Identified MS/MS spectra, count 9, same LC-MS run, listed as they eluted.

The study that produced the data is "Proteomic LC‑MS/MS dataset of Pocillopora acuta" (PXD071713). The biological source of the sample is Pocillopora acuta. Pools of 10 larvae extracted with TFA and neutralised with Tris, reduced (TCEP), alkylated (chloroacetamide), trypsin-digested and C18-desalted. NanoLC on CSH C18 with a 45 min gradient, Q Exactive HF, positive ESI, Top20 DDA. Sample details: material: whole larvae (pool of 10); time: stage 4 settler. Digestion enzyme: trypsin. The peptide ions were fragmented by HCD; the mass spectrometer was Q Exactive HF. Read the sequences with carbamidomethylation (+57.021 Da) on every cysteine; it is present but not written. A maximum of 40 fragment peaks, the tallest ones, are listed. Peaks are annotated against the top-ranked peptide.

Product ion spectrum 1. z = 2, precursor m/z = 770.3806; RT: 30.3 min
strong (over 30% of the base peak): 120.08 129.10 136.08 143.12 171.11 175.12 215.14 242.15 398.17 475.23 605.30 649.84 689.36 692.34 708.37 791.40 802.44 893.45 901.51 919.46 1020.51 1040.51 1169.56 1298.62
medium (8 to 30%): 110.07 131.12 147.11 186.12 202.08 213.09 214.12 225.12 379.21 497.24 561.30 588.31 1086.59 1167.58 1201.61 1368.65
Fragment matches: y1 +R = 175.12, y5 = 561.30, y6 +F = 708.37, y8 +GQ = 893.45, y9 +F = 1040.51, y10 +E = 1169.56, b2 +LQ = 242.15, b2-NH3 = 225.12, immonium F = 120.08
Possible sequences:
#1 LQEEFGQFGTVER, 0.90
Formula: C68H102N18O23
Bonds covered: 7 of 12
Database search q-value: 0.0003
Neutral mass: 1538.747 Da

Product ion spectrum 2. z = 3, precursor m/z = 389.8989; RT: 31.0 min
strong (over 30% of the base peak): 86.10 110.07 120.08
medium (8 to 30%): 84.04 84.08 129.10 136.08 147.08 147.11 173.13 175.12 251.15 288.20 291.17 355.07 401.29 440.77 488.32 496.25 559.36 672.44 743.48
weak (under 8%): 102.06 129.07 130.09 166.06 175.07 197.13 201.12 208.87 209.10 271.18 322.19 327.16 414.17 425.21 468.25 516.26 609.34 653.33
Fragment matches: y1 +R = 175.12, y2 +L = 288.20, y3 +I = 401.29, y4 +S = 488.32, y5 +A = 559.36, y6 +I = 672.44, y7 +A = 743.48, y8++ +H = 440.77, b2 +SS = 175.07, b4 +LH = 425.21, b5 +A = 496.25, b6 +I = 609.34, y2-NH3 = 271.18, a2 = 147.08, a5 = 468.25, internal SL-CO = 173.13, internal SL = 201.12, internal HA = 209.10, internal LH = 251.15, internal LHA = 322.19, immonium L/I = 86.10, immonium H = 110.07
Possible sequences:
#1 SSLHAIASILR, 0.99
Formula: C51H90N16O15
Bonds covered: 9 of 10
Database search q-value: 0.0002
Neutral mass: 1166.675 Da

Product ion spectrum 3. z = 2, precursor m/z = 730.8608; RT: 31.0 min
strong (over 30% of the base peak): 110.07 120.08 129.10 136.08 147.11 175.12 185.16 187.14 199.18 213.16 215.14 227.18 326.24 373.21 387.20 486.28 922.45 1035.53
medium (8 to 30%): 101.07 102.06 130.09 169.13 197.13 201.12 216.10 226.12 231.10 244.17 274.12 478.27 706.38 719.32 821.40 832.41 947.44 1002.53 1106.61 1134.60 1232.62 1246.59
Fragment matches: y1 +R = 175.12, y8 = 719.32, y9 +L = 832.41, y10 +D = 947.44, y13 +EGL = 1246.59, b2 +TI = 215.14, b2-H2O = 197.13, a2 = 187.14, immonium E = 102.06
Possible sequences:
#1 TIEGLDLGCGVGGGR, 0.90
Formula: C59H101N19O22S
Bonds covered: 5 of 14
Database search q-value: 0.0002
Neutral mass: 1459.707 Da
Another precursor seems to contribute: VLIVITDGAQTTTK [z=2] - y1 = 147.11, b2 = 213.16, b3 = 326.24, y7 = 706.38, y8 = 821.40, y9 = 922.45, y10 = 1035.53, y11 = 1134.60

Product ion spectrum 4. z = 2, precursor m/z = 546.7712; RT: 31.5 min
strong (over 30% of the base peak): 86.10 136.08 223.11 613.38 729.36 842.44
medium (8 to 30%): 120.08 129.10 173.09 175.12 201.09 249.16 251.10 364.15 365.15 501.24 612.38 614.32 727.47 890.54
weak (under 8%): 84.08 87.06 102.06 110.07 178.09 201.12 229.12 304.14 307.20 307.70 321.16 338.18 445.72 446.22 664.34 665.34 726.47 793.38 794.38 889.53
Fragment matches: y1 +R = 175.12, y2 +Y = 338.18, y3 +Y = 501.24, y5 +DL = 729.36, y6 +I = 842.44, b2 +SY = 251.10, y2-NH3 = 321.16, a2 = 223.11, internal ID = 229.12, immonium L/I = 86.10, immonium Y = 136.08
Possible sequences:
#1 SYIDLYYR, 0.99
Formula: C52H73N11O15
Bonds covered: 5 of 7
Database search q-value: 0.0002
Neutral mass: 1091.528 Da

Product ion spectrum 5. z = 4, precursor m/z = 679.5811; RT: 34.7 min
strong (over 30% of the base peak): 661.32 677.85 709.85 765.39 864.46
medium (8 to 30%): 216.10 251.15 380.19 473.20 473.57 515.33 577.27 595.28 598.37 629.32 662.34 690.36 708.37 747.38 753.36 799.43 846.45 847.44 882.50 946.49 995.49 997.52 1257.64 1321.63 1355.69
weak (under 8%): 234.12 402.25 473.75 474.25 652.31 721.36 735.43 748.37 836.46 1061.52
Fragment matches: y3 +NLR = 402.25, y4 +L = 515.33, y6 +HM(ox) = 799.43, y7 +F = 946.49, y7++ = 473.75, y8 +D = 1061.52, y10 +PY = 1321.63, y10++ = 661.32, y11++ +P = 709.85, y11+++ = 473.57, y12++ +S = 753.36, b2 +LH = 251.15, b3 +E = 380.19, b5 +NT = 595.28, b6 +I = 708.37, b7 +G = 765.39, b8 +V = 864.46, b9 +M = 995.49, y5-CH4SO = 598.37, y6-CH4SO = 735.43, y7-CH4SO = 882.50, y8-CH4SO = 997.52, y10-CH4SO = 1257.64, y10-CH4SO++ = 629.32, y11-CH4SO++ = 677.85, y12-CH4SO++ = 721.36, b5-H2O = 577.27, b6-H2O = 690.36, b7-H2O = 747.38, b7-NH3 = 748.37, b8-H2O = 846.45, b8-NH3 = 847.44, a8 = 836.46, internal NT = 216.10, internal PPYD = 473.20, y7++ isotope = 474.25
Possible sequences:
#1 LHENTIGVMTNSPPYDFHM(ox)LNLR, 0.99
Formula: C119H183N33O36S2
Bonds covered: 15 of 22
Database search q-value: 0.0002
Neutral mass: 2714.295 Da

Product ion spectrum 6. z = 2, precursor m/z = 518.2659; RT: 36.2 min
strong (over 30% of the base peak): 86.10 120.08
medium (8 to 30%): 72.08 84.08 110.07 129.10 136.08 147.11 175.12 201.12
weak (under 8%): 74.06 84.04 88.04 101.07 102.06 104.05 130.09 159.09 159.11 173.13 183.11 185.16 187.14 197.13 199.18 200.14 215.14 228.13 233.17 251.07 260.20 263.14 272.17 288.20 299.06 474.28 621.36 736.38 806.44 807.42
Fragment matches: y1 +R = 175.12, y2 +I = 288.20, y3 +W = 474.28, y4 +F = 621.36, y5 +D = 736.38, y6 +A = 807.42, a1 = 102.06, a2 = 201.12, immonium V = 72.08, immonium E-H2O = 84.04, immonium L/I = 86.10, immonium D = 88.04, immonium F = 120.08, immonium W = 159.09
Possible sequences:
#1 EVADFWIR, 0.99
Formula: C49H70N12O13
Bonds covered: 6 of 7
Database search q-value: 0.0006
Neutral mass: 1034.517 Da

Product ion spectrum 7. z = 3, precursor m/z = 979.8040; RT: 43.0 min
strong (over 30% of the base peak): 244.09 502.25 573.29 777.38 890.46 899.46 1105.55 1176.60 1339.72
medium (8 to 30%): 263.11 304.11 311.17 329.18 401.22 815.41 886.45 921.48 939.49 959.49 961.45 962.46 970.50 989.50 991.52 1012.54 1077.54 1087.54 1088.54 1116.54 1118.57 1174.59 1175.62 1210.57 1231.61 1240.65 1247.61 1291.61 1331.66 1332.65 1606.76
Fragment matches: y4 = 502.25, y5 +A = 573.29, y7 +GF = 777.38, y8 +L = 890.46, y9 +T = 991.52, y10 +N = 1105.55, y11 +A = 1176.60, y12 +A = 1247.61, y15 +TEE = 1606.76, b3 +ADG = 244.09, b12 = 1331.66, y10-H2O = 1087.54, y10-NH3 = 1088.54, y18-NH3++ = 989.50, internal NTL-H2O = 311.17, internal NTL = 329.18
Possible sequences:
#1 ADGINDVEEFKITEEAANTLGFAPEEK, 0.90
Formula: C128H197N31O48
Bonds covered: 10 of 26
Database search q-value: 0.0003
Neutral mass: 2936.390 Da

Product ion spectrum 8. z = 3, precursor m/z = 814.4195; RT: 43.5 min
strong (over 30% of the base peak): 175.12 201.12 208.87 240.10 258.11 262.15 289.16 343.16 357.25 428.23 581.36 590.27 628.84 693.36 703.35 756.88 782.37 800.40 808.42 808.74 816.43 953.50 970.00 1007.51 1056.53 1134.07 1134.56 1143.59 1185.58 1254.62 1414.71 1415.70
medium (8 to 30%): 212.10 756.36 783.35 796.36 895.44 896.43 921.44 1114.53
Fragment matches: y1 +R = 175.12, y9 = 1143.59, y10++ +L = 628.84, y11++ +E = 693.36, y17++ = 1007.51, b4 = 428.23, b10 = 1056.53, b11 +E = 1185.58, b17++ = 970.00, b20++ +QAE = 1134.07, y20-NH3++ = 1134.56, parent-H2O+++ = 808.42, parent-NH3+++ = 808.74
Possible sequences:
#1 RVGDIASELDELRNQLEQAER, 0.90
Formula: C100H169N33O38
Bonds covered: 6 of 20
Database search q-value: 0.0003
Neutral mass: 2440.237 Da

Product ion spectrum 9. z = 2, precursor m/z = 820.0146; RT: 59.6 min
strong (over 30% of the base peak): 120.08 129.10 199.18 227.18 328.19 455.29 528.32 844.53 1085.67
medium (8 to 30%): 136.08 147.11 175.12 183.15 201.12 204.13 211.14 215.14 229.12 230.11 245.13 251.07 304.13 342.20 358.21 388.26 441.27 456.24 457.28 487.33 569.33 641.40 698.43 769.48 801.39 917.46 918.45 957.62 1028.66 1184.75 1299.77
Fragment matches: y1 +K = 147.11, y2 +G = 204.13, y4 +AI = 388.26, y5 +V = 487.33, y8 +PFI = 844.53, y9 +L = 957.62, y10 +A = 1028.66, y11 +G = 1085.67, y12 +V = 1184.75, y13 +D = 1299.77, b2 +LL = 227.18, b4 +LD = 455.29, y1-H2O = 129.10, a2 = 199.18, internal LP-CO = 183.15, internal LD-CO = 201.12, internal LP = 211.14, internal LD = 229.12, internal PF = 245.13, internal LDV = 328.19, internal LLD = 342.20, internal LPF = 358.21, internal LLDV = 441.27, internal PFIV = 457.28, internal PFIVA = 528.32, internal PFIVAI = 641.40, immonium F = 120.08
Possible sequences:
#1 LLLDVGALPFIVAIGK, 0.99
Formula: C80H135N17O19
Bonds covered: 11 of 15
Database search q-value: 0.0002
Neutral mass: 1638.015 Da